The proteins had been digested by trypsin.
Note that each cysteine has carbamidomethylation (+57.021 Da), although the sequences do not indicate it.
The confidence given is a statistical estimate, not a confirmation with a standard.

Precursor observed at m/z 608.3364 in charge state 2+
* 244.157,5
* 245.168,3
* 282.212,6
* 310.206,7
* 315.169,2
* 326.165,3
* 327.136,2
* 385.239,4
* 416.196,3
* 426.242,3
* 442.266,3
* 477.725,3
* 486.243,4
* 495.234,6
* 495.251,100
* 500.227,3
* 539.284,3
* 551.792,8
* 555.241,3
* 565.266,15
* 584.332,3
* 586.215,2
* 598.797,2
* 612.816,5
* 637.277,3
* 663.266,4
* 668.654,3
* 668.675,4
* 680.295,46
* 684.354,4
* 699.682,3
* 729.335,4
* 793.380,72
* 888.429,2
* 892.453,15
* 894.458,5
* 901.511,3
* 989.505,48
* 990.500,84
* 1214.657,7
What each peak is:
486.243 y8-H2O^2
495.251 y8^2
551.792 y9^2
565.266 y4
663.266 y5-NH3
680.295 y5
793.380 y6
892.453 y7
989.505 y8
Call: ILPVIDNFER
Estimated confidence: 99%
Mods: none; Molecular formula: C56H90N14O16; Calculated mass: 1214.6659 Da; Precursor error: -6.3 ppm; Explained intensity: 62%; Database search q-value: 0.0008; Order taken from the database: N7-R10